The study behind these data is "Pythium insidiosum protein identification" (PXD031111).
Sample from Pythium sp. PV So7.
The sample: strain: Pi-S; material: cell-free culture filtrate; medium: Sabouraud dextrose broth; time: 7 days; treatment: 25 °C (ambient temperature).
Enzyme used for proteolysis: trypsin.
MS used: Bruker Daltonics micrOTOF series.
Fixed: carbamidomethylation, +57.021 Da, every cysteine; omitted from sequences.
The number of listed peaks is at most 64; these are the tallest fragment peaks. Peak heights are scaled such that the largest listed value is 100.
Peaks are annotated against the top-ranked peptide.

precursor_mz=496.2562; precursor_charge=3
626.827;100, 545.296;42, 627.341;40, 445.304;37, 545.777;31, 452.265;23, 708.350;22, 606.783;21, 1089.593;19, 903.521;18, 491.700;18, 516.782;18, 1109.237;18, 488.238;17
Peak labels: 626.83 (y11 2+) | 545.30 (y10 2+) | 452.27 (y8 2+) | 708.35 (y12 2+) | 1089.59 (y10) | 903.52 (y8) | 516.78 (y9 2+)
Likeliest peptide: AYYGETDEIVAKK
Assignment confidence: strong
Other contenders: none found
Molecular formula: C67H103N15O23; Calculated mass: 1485.7351 Da; Error: +7.8 ppm; Share of listed intensity explained: 57%